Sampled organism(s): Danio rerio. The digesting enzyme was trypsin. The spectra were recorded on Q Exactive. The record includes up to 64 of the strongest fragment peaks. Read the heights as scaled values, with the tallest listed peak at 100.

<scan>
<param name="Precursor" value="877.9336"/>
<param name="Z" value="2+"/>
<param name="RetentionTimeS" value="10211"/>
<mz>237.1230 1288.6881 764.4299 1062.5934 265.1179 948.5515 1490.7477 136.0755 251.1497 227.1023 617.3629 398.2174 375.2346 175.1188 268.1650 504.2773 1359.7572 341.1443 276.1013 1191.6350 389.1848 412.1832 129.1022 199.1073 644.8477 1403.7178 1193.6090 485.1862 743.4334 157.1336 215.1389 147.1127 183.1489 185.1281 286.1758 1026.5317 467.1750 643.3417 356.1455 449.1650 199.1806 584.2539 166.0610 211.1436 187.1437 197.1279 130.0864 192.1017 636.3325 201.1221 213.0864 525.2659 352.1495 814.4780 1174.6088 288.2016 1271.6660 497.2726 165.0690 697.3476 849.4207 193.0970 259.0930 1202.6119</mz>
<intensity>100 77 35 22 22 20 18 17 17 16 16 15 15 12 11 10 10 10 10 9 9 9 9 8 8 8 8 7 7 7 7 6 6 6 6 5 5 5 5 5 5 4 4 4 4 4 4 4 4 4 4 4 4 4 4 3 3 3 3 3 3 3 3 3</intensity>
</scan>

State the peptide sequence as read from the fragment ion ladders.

Neutral mass 1753.853 Da (precursor m/z 877.9336, 2+).

y-ion series, C-terminus onward, starting at 19.018 (water plus a proton):
y1 175.1188: +156.1010 = R
y2 288.2016: +113.0828 = L/I
y3 375.2346: +87.0330 = S
y4 504.2773: +129.0427 = E
y5 617.3629: +113.0856 = L/I
y6 764.4299: +147.0670 = F
y8 948.5515: +184.1216 = a gap that fits A + L/I (order open)
y9 1062.5934: +114.0419 = N
y10 1191.6350: +129.0416 = E
y11 1288.6881: +97.0531 = P
y12 1403.7178: +115.0297 = D
y13 1490.7477: +87.0299 = S
Taking the last y ion from MH+ leaves 264.11 = a gap that fits T + Y (order open)

For the b series, read from the N-terminus and start from a proton (1.007):
b2 265.1179: +264.1106 = a gap that fits T + Y (order open)
b3 352.1495: +87.0316 = S
b4 467.1750: +115.0255 = D

Partial sequence: <264.1106>SDPEN<184.1216>FLESLR. L stands for leucine or isoleucine, which have the same mass.

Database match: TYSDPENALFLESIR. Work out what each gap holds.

Gap 264.1106 -> TY (264.111)
Gap 184.1216 -> AL (184.121)
Calculated mass 1753.852 Da; observed 1753.853 Da.

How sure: confident
Fragment ions:
| m/z | ion |
|---|---|
| 136.08 | Y immonium |
| 157.13 | int(AL-CO) |
| 175.12 | y1 |
| 185.13 | int(AL) |
| 199.11 | int(PE-CO) |
| 201.12 | int(SI) |
| 213.09 | int(DP) |
| 227.10 | int(PE) |
| 237.12 | a2 |
| 265.12 | b2 |
| 288.20 | y2 |
| 341.14 | int(PEN) |
| 352.15 | b3 |
| 375.23 | y3 |
| 412.18 | int(PENA) |
| 449.17 | b4-H2O |
| 467.18 | b4 |
| 504.28 | y4 |
| 525.27 | int(PENAL) |
| 617.36 | y5 |
| 636.33 | y11-NH3++ |
| 644.85 | y11++ |
| 764.43 | y6 |
| 948.55 | y8 |
| 1062.59 | y9 |
| 1174.61 | y10-NH3 |
| 1191.64 | y10 |
| 1271.67 | y11-NH3 |
| 1288.69 | y11 |
| 1403.72 | y12 |
| 1490.75 | y13 |